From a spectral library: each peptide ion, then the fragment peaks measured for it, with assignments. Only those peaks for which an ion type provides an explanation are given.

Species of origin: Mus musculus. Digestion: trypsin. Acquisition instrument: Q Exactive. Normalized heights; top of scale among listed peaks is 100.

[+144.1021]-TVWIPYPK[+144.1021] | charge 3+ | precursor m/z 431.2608
-----
136.0760 (9) <immonium Y>;
145.1080 (15) <cleaved tag>;
159.0920 (8) <immonium W>;
194.6380 (6) <y(2) 2+>;
218.1610 (3) <a(1)>;
233.1280 (23) <int PY-CO>;
246.1560 (16) <b(1)>;
261.1230 (4) <int PY>;
291.2150 (43) <y(1)>;
317.2310 (5) <a(2)>;
327.2150 (3) <b(2)-H2O>;
345.2250 (34) <b(2)>;
370.2570 (4) <y(2)-H2O>;
388.2670 (100) <y(2)>;
503.3110 (24) <a(3)>;
531.3050 (40) <b(3)>;
551.3310 (6) <y(3)>;
616.3950 (5) <a(4)>;
644.3900 (18) <b(4)>;
648.3840 (3) <y(4)>
-----
How sure: 99%

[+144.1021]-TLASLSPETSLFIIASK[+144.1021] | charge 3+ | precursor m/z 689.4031
-----
120.0810 (48) <immonium F>;
145.1080 (12) <cleaved tag>;
185.0920 (4) <int SP>;
199.1080 (10) <int PE-CO>;
199.1800 (7) <int II-CO>;
227.1030 (29) <int PE>;
227.1760 (4) <int II>;
233.1650 (16) <int LF-CO>;
246.1570 (6) <b(1)>;
261.1600 (14) <int LF>;
291.2150 (59) <y(1)>;
310.1390 (27) <int PET-H2O>;
314.1340 (4) <int SPE>;
328.1500 (11) <int PET>;
359.2410 (8) <b(2)>;
360.2360 (5) <y(2)-H2O>;
378.2470 (86) <y(2)>;
430.2780 (30) <b(3)>;
431.2750 (10) <y(3)-H2O>;
449.2840 (93) <y(3)>;
499.2990 (18) <b(4)-H2O>;
517.3110 (27) <b(4)>;
562.3680 (79) <y(4)>;
602.4010 (5) <a(5)>;
612.3840 (32) <b(5)-H2O>;
630.3950 (27) <b(5)>;
675.4530 (35) <y(5)>;
699.4160 (56) <b(6)-H2O>;
717.4260 (100) <b(6)>;
822.5210 (33) <y(6)>;
935.6050 (4) <y(7)>;
943.5220 (28) <b(8)>;
1044.5690 (5) <b(9)>;
1113.5909 (24) <b(10)-H2O>;
1131.6021 (6) <b(10)>;
1226.6760 (8) <b(11)-H2O>;
1244.6860 (4) <b(11)>
-----
How sure: 99%

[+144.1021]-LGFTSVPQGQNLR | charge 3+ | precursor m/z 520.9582
-----
101.0710 (5) <immonium Q>;
120.0810 (16) <immonium F>;
145.1080 (32) <cleaved tag>;
158.0920 (5) <y(1)-NH3>;
175.1190 (32) <y(1)>;
186.0870 (4) <int QG>;
198.1240 (8) <int PQ-CO>;
226.1190 (18) <int PQ>;
230.1980 (13) <a(1)>;
258.1930 (31) <b(1)>;
283.1400 (4) <int PQG>;
288.2030 (5) <y(2)>;
315.2140 (9) <b(2)>;
385.2200 (7) <y(3)-NH3>;
398.2090 (12) <y(7)-NH3 2+>;
402.2460 (9) <y(3)>;
406.7220 (24) <y(7) 2+>;
434.2890 (23) <a(3)>;
462.2840 (30) <b(3)>;
530.3050 (6) <y(4)>;
545.3210 (26) <b(4)-H2O>;
563.3310 (10) <b(4)>;
587.3260 (73) <y(5)>;
622.3690 (7) <a(5)>;
632.3530 (65) <b(5)-H2O>;
650.3640 (25) <b(5)>;
698.3590 (26) <y(6)-NH3>;
715.3850 (54) <y(6)>;
731.4210 (13) <b(6)-H2O>;
795.4140 (8) <y(7)-NH3>;
812.4380 (100) <y(7)>
-----
How sure: 99%